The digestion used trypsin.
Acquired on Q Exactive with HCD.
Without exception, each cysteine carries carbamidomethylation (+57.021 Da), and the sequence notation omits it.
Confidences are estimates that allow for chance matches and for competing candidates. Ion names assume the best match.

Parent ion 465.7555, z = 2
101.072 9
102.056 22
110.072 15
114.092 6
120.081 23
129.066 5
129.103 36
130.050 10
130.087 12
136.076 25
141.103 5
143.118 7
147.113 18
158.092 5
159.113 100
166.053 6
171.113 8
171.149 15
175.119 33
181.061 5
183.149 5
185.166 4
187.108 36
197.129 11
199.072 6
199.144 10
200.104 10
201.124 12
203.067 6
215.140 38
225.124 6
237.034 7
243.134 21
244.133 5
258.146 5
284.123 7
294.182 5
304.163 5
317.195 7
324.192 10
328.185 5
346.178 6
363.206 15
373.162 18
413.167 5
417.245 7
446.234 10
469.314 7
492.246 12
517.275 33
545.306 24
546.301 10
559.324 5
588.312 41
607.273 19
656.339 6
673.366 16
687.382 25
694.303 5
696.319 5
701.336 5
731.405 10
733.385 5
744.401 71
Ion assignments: 175.12 y(1)+ +R; 304.16 y(2)+ +E; 417.25 y(3)+ +L; 545.31 y(4)+ +Q; 673.37 y(5)+ +Q; 744.40 y(6)+ +A; 187.11 b(2)+ +SV; 258.15 b(3)+ +A; 158.09 y(1)-NH3+; 656.34 y(5)-NH3+; 159.11 a(2)+; 101.07 imm. Q; 102.06 imm. E
Best candidate: SVAQQLER
Est. probability: 99%
Close rivals: none in contention
PTMs: none
Precursor mass error: +3.7 ppm
Explained intensity: 36%
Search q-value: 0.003
Neutral mass: 929.496 Da